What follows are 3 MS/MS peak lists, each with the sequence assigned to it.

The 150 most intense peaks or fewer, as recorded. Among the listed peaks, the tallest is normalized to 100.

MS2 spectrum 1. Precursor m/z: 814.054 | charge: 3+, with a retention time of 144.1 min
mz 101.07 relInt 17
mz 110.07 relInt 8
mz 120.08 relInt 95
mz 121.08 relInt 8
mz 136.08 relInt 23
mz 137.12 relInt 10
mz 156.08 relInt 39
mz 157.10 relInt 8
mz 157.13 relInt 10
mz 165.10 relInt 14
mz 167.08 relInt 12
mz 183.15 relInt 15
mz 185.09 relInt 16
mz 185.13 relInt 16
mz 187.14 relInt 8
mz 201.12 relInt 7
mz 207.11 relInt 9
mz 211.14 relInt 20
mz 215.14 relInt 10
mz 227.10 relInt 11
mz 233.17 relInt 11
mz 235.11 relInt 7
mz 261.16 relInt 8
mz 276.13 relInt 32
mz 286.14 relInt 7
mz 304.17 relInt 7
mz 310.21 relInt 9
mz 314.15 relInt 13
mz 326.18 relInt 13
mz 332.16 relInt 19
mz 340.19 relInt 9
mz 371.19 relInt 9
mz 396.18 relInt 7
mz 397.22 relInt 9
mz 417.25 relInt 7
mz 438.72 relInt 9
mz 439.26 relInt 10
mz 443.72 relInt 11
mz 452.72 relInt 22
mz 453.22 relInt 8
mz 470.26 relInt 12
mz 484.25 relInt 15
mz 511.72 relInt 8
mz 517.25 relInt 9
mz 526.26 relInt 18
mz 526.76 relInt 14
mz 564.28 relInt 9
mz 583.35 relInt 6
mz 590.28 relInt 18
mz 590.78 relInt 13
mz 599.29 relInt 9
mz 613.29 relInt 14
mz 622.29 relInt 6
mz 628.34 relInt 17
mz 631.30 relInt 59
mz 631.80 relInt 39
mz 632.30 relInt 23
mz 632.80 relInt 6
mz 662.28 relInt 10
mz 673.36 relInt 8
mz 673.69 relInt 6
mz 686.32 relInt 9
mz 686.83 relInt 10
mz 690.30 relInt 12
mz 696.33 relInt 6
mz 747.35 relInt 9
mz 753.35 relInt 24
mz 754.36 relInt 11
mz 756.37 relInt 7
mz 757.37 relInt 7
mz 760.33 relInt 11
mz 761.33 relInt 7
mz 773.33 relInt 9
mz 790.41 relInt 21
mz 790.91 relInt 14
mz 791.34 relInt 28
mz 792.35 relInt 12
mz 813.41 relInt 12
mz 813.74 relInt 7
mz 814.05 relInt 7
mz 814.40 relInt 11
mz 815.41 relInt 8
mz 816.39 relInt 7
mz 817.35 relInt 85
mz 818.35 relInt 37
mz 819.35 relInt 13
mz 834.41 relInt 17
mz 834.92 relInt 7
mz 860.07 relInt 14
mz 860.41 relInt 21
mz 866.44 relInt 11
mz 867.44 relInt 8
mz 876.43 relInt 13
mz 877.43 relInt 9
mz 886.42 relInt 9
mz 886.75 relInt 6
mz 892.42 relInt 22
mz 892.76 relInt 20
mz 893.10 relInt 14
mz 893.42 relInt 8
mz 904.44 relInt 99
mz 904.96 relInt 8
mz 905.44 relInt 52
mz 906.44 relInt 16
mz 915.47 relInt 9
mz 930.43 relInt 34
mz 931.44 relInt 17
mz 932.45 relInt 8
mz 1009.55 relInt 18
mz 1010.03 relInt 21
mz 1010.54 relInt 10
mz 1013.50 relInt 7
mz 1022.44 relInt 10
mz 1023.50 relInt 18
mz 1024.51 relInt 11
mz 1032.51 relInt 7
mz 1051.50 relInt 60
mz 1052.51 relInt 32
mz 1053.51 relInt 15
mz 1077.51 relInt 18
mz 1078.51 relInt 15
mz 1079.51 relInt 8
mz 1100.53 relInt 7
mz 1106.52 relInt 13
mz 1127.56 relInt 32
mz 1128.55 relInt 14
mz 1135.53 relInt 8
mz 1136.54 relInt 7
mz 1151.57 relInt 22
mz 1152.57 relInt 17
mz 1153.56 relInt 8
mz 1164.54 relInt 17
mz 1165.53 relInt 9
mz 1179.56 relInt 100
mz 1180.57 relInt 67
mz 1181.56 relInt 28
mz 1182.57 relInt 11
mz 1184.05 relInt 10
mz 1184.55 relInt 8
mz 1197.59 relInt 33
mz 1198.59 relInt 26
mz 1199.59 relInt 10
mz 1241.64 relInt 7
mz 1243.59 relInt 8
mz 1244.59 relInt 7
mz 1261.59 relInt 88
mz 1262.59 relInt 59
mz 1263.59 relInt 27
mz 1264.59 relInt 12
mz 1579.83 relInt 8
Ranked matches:
  FRC[Carbamidomethyl]PETLFQPSFIGM[Oxidation]ESAGIH [99%]
Ion assignments: 101.07 = Q immonium, 110.07 = H immonium, 120.08 = F immonium, 121.08 = F immonium iso1, 156.08 = y1, 157.10 = PS-CO internal, 167.08 = PS-H2O internal, 185.09 = PS internal, 187.14 = TL-CO internal, 207.11 = SF-CO internal, 215.14 = TL internal, 227.10 = PE internal, 233.17 = LF-CO internal, 235.11 = SF internal, 261.16 = LF internal, 276.13 = FQ internal, 304.17 = b2, 314.15 = PSF-H2O internal, 326.18 = y3, 332.16 = PSF internal, 396.18 = b6²⁺, 397.22 = y4, 443.72 = b7-H2O²⁺, 452.72 = b7²⁺, 484.25 = y5, 517.25 = b8-H2O²⁺, 526.26 = b8²⁺, 526.76 = b8²⁺ iso1, 590.28 = b9²⁺, 590.78 = b9²⁺ iso1, 613.29 = y6, 622.29 = y12-H2O²⁺, 631.30 = y12²⁺, 631.80 = y12²⁺ iso1, 632.30 = y12²⁺ iso2, 632.80 = y12²⁺ iso3, 686.32 = y13-H2O²⁺, 686.83 = y13-H2O²⁺ iso1, 690.30 = b5, 696.33 = y7-CH4SO, 747.35 = b12-NH3²⁺, 753.35 = y8-CH4SO, 754.36 = y8-CH4SO iso1, 760.33 = y7, 761.33 = y7 iso1, 791.34 = b6, 792.35 = b6 iso1, 814.05 = prec³⁺, 816.39 = y15-H2O²⁺, 817.35 = y8, 818.35 = y8 iso1, 819.35 = y8 iso2, 866.44 = y9-CH4SO, 867.44 = y9-CH4SO iso1, 886.42 = b7-H2O, 904.44 = b7, 905.44 = b7 iso1, 906.44 = b7 iso2, 930.43 = y9, 931.44 = y9 iso1, 932.45 = y9 iso2, 1013.50 = y10-CH4SO, 1023.50 = a8, 1024.51 = a8 iso1, 1051.50 = b8, 1052.51 = b8 iso1, 1053.51 = b8 iso2, 1077.51 = y10, 1078.51 = y10 iso1, 1079.51 = y10 iso2, 1100.53 = y11-CH4SO, 1151.57 = a9, 1152.57 = a9 iso1, 1164.54 = y11, 1179.56 = b9, 1180.57 = b9 iso1, 1181.56 = b9 iso2, 1182.57 = b9 iso3, 1197.59 = y12-CH4SO, 1198.59 = y12-CH4SO iso1, 1199.59 = y12-CH4SO iso2, 1243.59 = y12-H2O, 1244.59 = y12-H2O iso1, 1261.59 = y12, 1262.59 = y12 iso1, 1263.59 = y12 iso2, 1264.59 = y12 iso3

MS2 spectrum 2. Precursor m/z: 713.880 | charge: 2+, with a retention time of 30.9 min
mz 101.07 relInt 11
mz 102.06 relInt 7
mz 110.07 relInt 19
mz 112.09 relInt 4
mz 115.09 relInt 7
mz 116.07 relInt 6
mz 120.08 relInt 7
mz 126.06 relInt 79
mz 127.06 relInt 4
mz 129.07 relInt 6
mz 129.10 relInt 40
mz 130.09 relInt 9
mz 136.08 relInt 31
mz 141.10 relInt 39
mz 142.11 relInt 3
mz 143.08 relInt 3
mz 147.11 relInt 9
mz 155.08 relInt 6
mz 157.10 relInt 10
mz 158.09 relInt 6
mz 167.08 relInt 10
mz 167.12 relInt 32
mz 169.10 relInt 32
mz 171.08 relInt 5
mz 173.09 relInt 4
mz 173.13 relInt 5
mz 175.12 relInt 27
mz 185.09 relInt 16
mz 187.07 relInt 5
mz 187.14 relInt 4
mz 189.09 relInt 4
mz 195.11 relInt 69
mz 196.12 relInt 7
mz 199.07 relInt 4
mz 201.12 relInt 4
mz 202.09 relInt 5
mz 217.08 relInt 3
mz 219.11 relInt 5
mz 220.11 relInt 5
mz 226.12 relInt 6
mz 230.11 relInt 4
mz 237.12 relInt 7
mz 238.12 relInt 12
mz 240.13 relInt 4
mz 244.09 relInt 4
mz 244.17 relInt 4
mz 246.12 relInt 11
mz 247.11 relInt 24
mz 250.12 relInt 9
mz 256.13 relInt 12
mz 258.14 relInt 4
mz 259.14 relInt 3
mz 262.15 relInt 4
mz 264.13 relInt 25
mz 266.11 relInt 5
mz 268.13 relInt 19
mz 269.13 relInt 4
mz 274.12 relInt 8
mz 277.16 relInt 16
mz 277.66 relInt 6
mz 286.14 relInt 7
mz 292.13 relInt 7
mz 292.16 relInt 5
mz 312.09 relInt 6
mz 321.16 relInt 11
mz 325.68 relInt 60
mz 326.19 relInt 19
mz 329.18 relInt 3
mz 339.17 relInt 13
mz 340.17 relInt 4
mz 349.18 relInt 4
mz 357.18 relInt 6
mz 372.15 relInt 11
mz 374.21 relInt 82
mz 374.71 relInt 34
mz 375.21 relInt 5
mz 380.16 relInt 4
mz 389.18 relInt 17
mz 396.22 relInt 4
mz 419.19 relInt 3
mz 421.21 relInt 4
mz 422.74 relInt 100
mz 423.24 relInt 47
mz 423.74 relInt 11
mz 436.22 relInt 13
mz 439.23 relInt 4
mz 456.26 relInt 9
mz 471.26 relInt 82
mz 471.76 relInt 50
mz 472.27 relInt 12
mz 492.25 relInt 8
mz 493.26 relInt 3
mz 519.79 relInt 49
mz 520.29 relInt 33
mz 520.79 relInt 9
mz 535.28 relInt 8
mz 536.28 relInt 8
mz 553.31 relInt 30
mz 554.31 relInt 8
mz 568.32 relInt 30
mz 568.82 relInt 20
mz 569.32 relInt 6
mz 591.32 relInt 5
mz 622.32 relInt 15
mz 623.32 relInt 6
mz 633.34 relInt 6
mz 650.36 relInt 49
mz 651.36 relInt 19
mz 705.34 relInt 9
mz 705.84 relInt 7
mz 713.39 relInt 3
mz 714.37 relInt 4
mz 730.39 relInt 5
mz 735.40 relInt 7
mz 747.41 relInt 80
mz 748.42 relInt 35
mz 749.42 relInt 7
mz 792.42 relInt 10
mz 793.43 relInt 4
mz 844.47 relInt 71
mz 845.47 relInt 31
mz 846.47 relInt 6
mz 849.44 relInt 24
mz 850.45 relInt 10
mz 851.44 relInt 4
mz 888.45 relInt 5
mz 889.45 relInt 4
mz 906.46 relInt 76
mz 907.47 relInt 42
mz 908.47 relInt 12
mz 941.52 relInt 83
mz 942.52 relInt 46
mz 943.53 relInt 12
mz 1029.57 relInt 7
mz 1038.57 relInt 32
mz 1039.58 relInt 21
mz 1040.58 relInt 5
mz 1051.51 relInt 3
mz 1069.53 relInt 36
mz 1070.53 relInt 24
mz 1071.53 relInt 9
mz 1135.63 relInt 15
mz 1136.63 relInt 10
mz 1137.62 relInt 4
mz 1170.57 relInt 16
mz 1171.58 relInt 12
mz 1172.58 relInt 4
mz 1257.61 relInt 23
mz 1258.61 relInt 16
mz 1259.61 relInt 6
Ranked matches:
  QYPPPPPPPPPSR [99%]
Ion assignments: 101.07 = a1, 112.09 = R-NH3 immonium, 136.08 = Y immonium, 157.10 = PS-CO internal, 158.09 = y1-NH3, 167.08 = PS-H2O internal, 167.12 = PP-CO internal, 175.12 = y1, 185.09 = PS internal, 195.11 = PP internal, 196.12 = PP internal iso1, 262.15 = y2, 264.13 = a2, 274.12 = b2-H2O, 292.13 = b2, 292.16 = PPP internal, 325.68 = y6²⁺, 326.19 = y6²⁺ iso1, 372.15 = b3-NH3, 374.21 = y7²⁺, 374.71 = y7²⁺ iso1, 375.21 = y7²⁺ iso2, 389.18 = b3, 422.74 = y8²⁺, 423.24 = y8²⁺ iso1, 423.74 = y8²⁺ iso2, 439.23 = y4-NH3, 456.26 = y4, 471.26 = y9²⁺, 471.76 = y9²⁺ iso1, 472.27 = y9²⁺ iso2, 519.79 = y10²⁺, 520.29 = y10²⁺ iso1, 520.79 = y10²⁺ iso2, 536.28 = y5-NH3, 553.31 = y5, 554.31 = y5 iso1, 568.32 = y11²⁺, 568.82 = y11²⁺ iso1, 569.32 = y11²⁺ iso2, 633.34 = y6-NH3, 650.36 = y6, 651.36 = y6 iso1, 730.39 = y7-NH3, 747.41 = y7, 748.42 = y7 iso1, 749.42 = y7 iso2, 844.47 = y8, 845.47 = y8 iso1, 846.47 = y8 iso2, 941.52 = y9, 942.52 = y9 iso1, 943.53 = y9 iso2, 1038.57 = y10, 1039.58 = y10 iso1, 1040.58 = y10 iso2, 1135.63 = y11, 1136.63 = y11 iso1

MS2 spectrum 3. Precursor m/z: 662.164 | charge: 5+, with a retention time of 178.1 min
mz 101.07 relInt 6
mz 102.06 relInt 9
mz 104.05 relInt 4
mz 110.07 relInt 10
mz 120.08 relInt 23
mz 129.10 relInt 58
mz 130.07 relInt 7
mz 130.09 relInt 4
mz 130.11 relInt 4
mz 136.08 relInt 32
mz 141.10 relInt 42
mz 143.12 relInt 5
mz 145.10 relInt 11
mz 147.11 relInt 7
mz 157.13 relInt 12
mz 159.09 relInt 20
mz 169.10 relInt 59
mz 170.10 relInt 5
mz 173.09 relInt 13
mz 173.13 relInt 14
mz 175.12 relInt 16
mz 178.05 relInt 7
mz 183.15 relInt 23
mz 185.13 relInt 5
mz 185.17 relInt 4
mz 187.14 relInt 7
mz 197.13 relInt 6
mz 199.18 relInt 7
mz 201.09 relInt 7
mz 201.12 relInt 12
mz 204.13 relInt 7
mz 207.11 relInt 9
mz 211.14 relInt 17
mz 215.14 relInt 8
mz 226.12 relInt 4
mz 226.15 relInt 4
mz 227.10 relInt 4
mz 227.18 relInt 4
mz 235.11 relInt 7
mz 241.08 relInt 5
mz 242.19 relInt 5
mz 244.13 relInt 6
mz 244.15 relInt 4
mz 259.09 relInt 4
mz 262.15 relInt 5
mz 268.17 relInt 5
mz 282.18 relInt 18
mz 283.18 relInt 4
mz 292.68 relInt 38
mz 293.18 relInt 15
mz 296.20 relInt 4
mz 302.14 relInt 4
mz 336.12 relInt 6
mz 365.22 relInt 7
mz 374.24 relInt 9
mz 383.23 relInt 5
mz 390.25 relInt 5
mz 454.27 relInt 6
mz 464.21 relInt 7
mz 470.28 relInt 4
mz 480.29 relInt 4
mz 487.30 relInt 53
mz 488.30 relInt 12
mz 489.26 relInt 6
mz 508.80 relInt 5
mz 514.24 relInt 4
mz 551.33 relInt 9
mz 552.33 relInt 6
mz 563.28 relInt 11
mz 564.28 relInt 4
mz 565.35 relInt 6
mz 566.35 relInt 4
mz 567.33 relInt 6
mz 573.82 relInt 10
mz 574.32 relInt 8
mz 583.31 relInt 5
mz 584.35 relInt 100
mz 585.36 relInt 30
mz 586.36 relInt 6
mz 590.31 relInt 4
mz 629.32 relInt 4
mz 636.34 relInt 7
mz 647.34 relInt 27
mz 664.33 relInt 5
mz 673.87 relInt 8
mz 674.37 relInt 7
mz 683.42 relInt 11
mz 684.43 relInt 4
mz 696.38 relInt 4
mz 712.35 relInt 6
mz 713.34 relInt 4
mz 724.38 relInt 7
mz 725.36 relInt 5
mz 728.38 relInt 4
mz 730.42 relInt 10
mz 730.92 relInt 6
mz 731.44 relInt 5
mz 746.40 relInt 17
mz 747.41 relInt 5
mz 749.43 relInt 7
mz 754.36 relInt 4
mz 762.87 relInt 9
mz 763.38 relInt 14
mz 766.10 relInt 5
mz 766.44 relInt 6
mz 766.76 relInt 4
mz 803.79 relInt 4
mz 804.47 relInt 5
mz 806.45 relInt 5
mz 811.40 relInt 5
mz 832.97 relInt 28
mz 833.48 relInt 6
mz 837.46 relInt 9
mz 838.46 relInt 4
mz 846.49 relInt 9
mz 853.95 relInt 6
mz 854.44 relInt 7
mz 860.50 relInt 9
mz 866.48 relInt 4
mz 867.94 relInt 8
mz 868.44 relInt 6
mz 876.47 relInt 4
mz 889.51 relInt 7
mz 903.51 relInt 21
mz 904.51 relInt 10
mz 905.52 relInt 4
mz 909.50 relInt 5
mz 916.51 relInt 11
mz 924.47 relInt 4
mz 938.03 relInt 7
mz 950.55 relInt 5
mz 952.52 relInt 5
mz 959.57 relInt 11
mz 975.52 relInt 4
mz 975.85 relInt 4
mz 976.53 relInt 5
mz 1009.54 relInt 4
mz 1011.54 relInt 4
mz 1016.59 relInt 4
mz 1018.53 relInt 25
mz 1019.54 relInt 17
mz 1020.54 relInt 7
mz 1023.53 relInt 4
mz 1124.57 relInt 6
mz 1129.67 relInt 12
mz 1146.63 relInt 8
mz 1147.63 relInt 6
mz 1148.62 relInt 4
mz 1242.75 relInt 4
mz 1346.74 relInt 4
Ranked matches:
  PALTAEEWLGGRDAGPLLISLKDGYVPPKSR [99%]
Ion assignments: 102.06 = E immonium, 136.08 = Y immonium, 141.10 = a2, 145.10 = TA-CO internal, 157.13 = AL-CO internal, 159.09 = W immonium, 169.10 = b2, 170.10 = b2 iso1, 173.09 = TA internal, 173.13 = IS-CO internal, 175.12 = y1, 183.15 = PL-CO internal, 185.13 = AL internal, 187.14 = LT-CO internal, 197.13 = VP internal, 199.18 = LL-CO internal, 201.09 = AE internal, 201.12 = IS internal, 211.14 = PL internal, 215.14 = LT internal, 226.12 = AGP internal, 226.15 = PK internal, 227.18 = LL internal, 241.08 = EE-H2O internal, 242.19 = LK internal, 244.13 = KD internal, 244.15 = y4²⁺, 259.09 = EE internal, 262.15 = y2, 268.17 = GPL internal, 282.18 = b3, 283.18 = b3 iso1, 292.68 = y5²⁺, 293.18 = y5²⁺ iso1, 302.14 = TAE internal, 336.12 = DGY internal, 365.22 = b4-H2O, 383.23 = b4, 390.25 = y3, 464.21 = KDGY internal, 470.28 = y4-NH3, 487.30 = y4, 488.30 = y4 iso1, 566.35 = y5-H2O, 567.33 = y5-NH3, 573.82 = y10²⁺, 574.32 = y10²⁺ iso1, 583.31 = b6, 584.35 = y5, 585.36 = y5 iso1, 586.36 = y5 iso2, 673.87 = y12²⁺, 674.37 = y12²⁺ iso1, 683.42 = y6, 712.35 = b7, 725.36 = b14-H2O²⁺, 730.42 = y13²⁺, 754.36 = b15-NH3²⁺, 762.87 = b15²⁺, 763.38 = b15²⁺ iso1, 766.10 = y22³⁺, 766.44 = y22³⁺ iso1, 803.79 = y23³⁺, 811.40 = b16²⁺, 846.49 = y7, 867.94 = b17²⁺, 868.44 = b17²⁺ iso1, 903.51 = y8, 904.51 = y8 iso1, 905.52 = y8 iso2, 975.52 = y27³⁺, 975.85 = y27³⁺ iso1, 1018.53 = y9, 1019.54 = y9 iso1, 1020.54 = y9 iso2, 1146.63 = y10, 1147.63 = y10 iso1, 1346.74 = y12

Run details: This one is from Homo sapiens. Fragmentation = HCD.